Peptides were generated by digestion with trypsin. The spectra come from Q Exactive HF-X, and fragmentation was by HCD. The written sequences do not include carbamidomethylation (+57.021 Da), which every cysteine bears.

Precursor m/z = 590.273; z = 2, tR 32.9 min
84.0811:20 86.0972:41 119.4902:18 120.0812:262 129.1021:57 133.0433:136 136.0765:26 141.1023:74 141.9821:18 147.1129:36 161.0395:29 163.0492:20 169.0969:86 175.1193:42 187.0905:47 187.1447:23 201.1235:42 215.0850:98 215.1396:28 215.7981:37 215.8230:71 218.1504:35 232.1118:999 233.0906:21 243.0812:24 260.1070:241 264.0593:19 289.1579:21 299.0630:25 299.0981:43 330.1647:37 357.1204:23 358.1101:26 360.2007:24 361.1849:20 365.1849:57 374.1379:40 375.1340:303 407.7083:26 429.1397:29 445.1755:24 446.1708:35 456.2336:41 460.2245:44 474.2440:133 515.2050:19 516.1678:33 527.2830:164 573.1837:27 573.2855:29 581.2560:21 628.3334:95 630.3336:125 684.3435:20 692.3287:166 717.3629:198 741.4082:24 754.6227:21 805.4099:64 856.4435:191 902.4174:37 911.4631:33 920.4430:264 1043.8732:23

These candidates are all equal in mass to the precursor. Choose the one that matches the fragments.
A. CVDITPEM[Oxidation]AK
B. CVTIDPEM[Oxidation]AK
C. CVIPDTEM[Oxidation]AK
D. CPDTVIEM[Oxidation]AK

Answer: A, CVDITPEM[Oxidation]AK. Matched b and y ion counts: 8 for A, 6 for B, 5 for C and 3 for D.

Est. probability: 99%
Peak assignments:
- y1, 147.1129
- y2, 218.1504
- y3, 365.1849
- y6, 692.3287
- y7, 805.4099
- y8, 920.4430
- b2, 260.1070
- b3, 375.1340
- y1-H2O, 129.1021
- y2-NH3, 201.1235
- y5-CH4SO, 527.2830
- y6-CH4SO, 628.3334
- y8-CH4SO, 856.4435
- b3-H2O, 357.1204
- a1, 133.0433
- a2, 232.1118
- int IT-CO, 187.1447
- int IT, 215.1396
- int DIT, 330.1647
- int PEM[Oxidation], 374.1379
- int PEM[Oxidation]A, 445.1755
- K-NH3 immonium, 84.0811
- L/I immonium, 86.0972